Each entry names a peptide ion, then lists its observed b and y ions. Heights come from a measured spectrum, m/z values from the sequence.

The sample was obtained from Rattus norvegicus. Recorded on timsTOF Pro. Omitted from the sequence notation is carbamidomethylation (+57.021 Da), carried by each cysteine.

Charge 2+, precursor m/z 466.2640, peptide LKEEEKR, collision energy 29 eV
mz: 242.186 RelativeIntensity: 279 annotation: b2 / mz: 303.214 RelativeIntensity: 368 annotation: y2 / mz: 432.257 RelativeIntensity: 106 annotation: y3 / mz: 500.271 RelativeIntensity: 374 annotation: b4 / mz: 561.299 RelativeIntensity: 458 annotation: y4 / mz: 629.314 RelativeIntensity: 385 annotation: b5 / mz: 690.342 RelativeIntensity: 999 annotation: y5 / mz: 757.409 RelativeIntensity: 251 annotation: b6 /
mz: 818.437 RelativeIntensity: 50 annotation: y6

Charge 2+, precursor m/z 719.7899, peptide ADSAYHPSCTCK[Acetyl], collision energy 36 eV
mz: 349.154 RelativeIntensity: 911 annotation: y2 / mz: 450.202 RelativeIntensity: 345 annotation: y3 / mz: 508.204 RelativeIntensity: 551 annotation: b5 / mz: 610.232 RelativeIntensity: 338 annotation: y4 / mz: 645.263 RelativeIntensity: 925 annotation: b6 / mz: 697.264 RelativeIntensity: 389 annotation: y5 / mz: 794.317 RelativeIntensity: 632 annotation: y6 / mz: 829.348 RelativeIntensity: 257 annotation: b8 /
mz: 931.376 RelativeIntensity: 521 annotation: y7 / mz: 989.378 RelativeIntensity: 176 annotation: b9 / mz: 1090.426 RelativeIntensity: 999 annotation: b10 / mz: 1094.439 RelativeIntensity: 206 annotation: y8 / mz: 1165.476 RelativeIntensity: 558 annotation: y9 / mz: 1250.457 RelativeIntensity: 624 annotation: b11 / mz: 1252.509 RelativeIntensity: 353 annotation: y10

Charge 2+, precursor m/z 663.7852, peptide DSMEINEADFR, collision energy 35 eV
mz: 437.214 RelativeIntensity: 170 annotation: y3 / mz: 463.149 RelativeIntensity: 201 annotation: b4 / mz: 508.251 RelativeIntensity: 322 annotation: y4 / mz: 576.233 RelativeIntensity: 130 annotation: b5 / mz: 637.294 RelativeIntensity: 331 annotation: y5 / mz: 690.276 RelativeIntensity: 198 annotation: b6 / mz: 751.337 RelativeIntensity: 999 annotation: y6 / mz: 819.319 RelativeIntensity: 118 annotation: b7 /
mz: 864.421 RelativeIntensity: 396 annotation: y7 / mz: 993.464 RelativeIntensity: 414 annotation: y8 / mz: 1124.504 RelativeIntensity: 59 annotation: y9

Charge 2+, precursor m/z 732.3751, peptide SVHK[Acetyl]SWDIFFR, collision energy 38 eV
mz: 322.187 RelativeIntensity: 426 annotation: y2 / mz: 324.167 RelativeIntensity: 535 annotation: b3 / mz: 469.256 RelativeIntensity: 509 annotation: y3 / mz: 494.272 RelativeIntensity: 999 annotation: b4 / mz: 581.304 RelativeIntensity: 452 annotation: b5 / mz: 582.340 RelativeIntensity: 617 annotation: y4 / mz: 697.367 RelativeIntensity: 445 annotation: y5 / mz: 767.383 RelativeIntensity: 528 annotation: b6 /
mz: 882.410 RelativeIntensity: 465 annotation: b7 / mz: 883.446 RelativeIntensity: 375 annotation: y6 / mz: 970.478 RelativeIntensity: 903 annotation: y7 / mz: 995.495 RelativeIntensity: 344 annotation: b8 / mz: 1140.584 RelativeIntensity: 439 annotation: y8 / mz: 1142.563 RelativeIntensity: 115 annotation: b9 / mz: 1277.643 RelativeIntensity: 579 annotation: y9

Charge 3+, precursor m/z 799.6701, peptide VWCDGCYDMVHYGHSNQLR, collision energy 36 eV
mz: 286.155 RelativeIntensity: 616 annotation: b2 / mz: 446.186 RelativeIntensity: 323 annotation: b3 / mz: 556.273 RelativeIntensity: 285 annotation: y9^2 / mz: 561.213 RelativeIntensity: 220 annotation: b4 / mz: 605.807 RelativeIntensity: 433 annotation: y10^2 / mz: 617.337 RelativeIntensity: 140 annotation: y5 / mz: 671.328 RelativeIntensity: 198 annotation: y11^2 / mz: 811.417 RelativeIntensity: 194 annotation: y7 /
mz: 918.899 RelativeIntensity: 304 annotation: y15^2 / mz: 974.480 RelativeIntensity: 171 annotation: y8 / mz: 976.412 RelativeIntensity: 319 annotation: y16^2 / mz: 1056.428 RelativeIntensity: 999 annotation: y17^2 / mz: 1111.539 RelativeIntensity: 114 annotation: y9 / mz: 1187.396 RelativeIntensity: 216 annotation: b9

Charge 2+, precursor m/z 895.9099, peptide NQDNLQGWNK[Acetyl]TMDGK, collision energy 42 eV
mz: 243.109 RelativeIntensity: 355 annotation: b2 / mz: 319.161 RelativeIntensity: 268 annotation: y3 / mz: 358.136 RelativeIntensity: 385 annotation: b3 / mz: 450.202 RelativeIntensity: 320 annotation: y4 / mz: 472.179 RelativeIntensity: 290 annotation: b4 / mz: 551.249 RelativeIntensity: 523 annotation: y5 / mz: 585.263 RelativeIntensity: 999 annotation: b5 / mz: 713.321 RelativeIntensity: 333 annotation: b6 /
mz: 721.355 RelativeIntensity: 389 annotation: y6 / mz: 770.343 RelativeIntensity: 203 annotation: b7 / mz: 835.398 RelativeIntensity: 800 annotation: y7 / mz: 956.422 RelativeIntensity: 346 annotation: b8 / mz: 1021.477 RelativeIntensity: 121 annotation: y8 / mz: 1070.465 RelativeIntensity: 307 annotation: b9 / mz: 1078.499 RelativeIntensity: 272 annotation: y9 / mz: 1206.557 RelativeIntensity: 272 annotation: y10 /
mz: 1240.571 RelativeIntensity: 208 annotation: b10 / mz: 1319.641 RelativeIntensity: 82 annotation: y11 / mz: 1341.618 RelativeIntensity: 285 annotation: b11 / mz: 1548.711 RelativeIntensity: 251 annotation: y13

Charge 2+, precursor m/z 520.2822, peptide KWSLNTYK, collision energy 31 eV
mz: 315.182 RelativeIntensity: 640 annotation: b2 / mz: 525.267 RelativeIntensity: 652 annotation: y4 / mz: 629.341 RelativeIntensity: 869 annotation: b5 / mz: 638.351 RelativeIntensity: 652 annotation: y5 / mz: 725.383 RelativeIntensity: 673 annotation: y6 / mz: 730.388 RelativeIntensity: 532 annotation: b6 / mz: 893.452 RelativeIntensity: 358 annotation: b7 / mz: 911.462 RelativeIntensity: 999 annotation: y7

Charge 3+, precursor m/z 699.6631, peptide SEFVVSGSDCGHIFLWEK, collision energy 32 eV
mz: 364.150 RelativeIntensity: 769 annotation: b3 / mz: 462.235 RelativeIntensity: 689 annotation: y3 / mz: 463.219 RelativeIntensity: 529 annotation: b4 / mz: 562.287 RelativeIntensity: 500 annotation: b5 / mz: 722.387 RelativeIntensity: 639 annotation: y5 / mz: 724.835 RelativeIntensity: 999 annotation: y12^2 / mz: 768.351 RelativeIntensity: 689 annotation: y13^2 / mz: 817.885 RelativeIntensity: 699 annotation: y14^2 /
mz: 818.377 RelativeIntensity: 679 annotation: b15^2 / mz: 867.419 RelativeIntensity: 589 annotation: y15^2 / mz: 940.954 RelativeIntensity: 529 annotation: y16^2 / mz: 1029.552 RelativeIntensity: 380 annotation: y8

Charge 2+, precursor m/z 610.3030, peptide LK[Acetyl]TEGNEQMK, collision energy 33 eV
mz: 278.153 RelativeIntensity: 94 annotation: y2 / mz: 284.197 RelativeIntensity: 294 annotation: b2 / mz: 385.245 RelativeIntensity: 170 annotation: b3 / mz: 406.212 RelativeIntensity: 83 annotation: y3 / mz: 514.287 RelativeIntensity: 155 annotation: b4 / mz: 535.254 RelativeIntensity: 109 annotation: y4 / mz: 649.297 RelativeIntensity: 113 annotation: y5 / mz: 685.352 RelativeIntensity: 124 annotation: b6 /
mz: 706.319 RelativeIntensity: 408 annotation: y6 / mz: 814.394 RelativeIntensity: 205 annotation: b7 / mz: 835.361 RelativeIntensity: 87 annotation: y7 / mz: 936.409 RelativeIntensity: 999 annotation: y8 / mz: 942.453 RelativeIntensity: 172 annotation: b8 / mz: 1073.493 RelativeIntensity: 33 annotation: b9 / mz: 1106.515 RelativeIntensity: 85 annotation: y9

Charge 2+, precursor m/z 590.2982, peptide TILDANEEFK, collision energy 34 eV
mz: 423.224 RelativeIntensity: 658 annotation: y3 / mz: 666.309 RelativeIntensity: 588 annotation: y5 / mz: 737.346 RelativeIntensity: 964 annotation: y6 / mz: 852.373 RelativeIntensity: 423 annotation: y7 / mz: 965.457 RelativeIntensity: 999 annotation: y8 / mz: 1078.542 RelativeIntensity: 717 annotation: y9

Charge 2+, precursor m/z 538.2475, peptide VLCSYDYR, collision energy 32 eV
mz: 213.160 RelativeIntensity: 70 annotation: b2 / mz: 338.182 RelativeIntensity: 226 annotation: y2 / mz: 373.190 RelativeIntensity: 219 annotation: b3 / mz: 453.209 RelativeIntensity: 347 annotation: y3 / mz: 616.273 RelativeIntensity: 238 annotation: y4 / mz: 703.305 RelativeIntensity: 999 annotation: y5 / mz: 738.313 RelativeIntensity: 144 annotation: b6 / mz: 863.335 RelativeIntensity: 710 annotation: y6 /
mz: 976.419 RelativeIntensity: 191 annotation: y7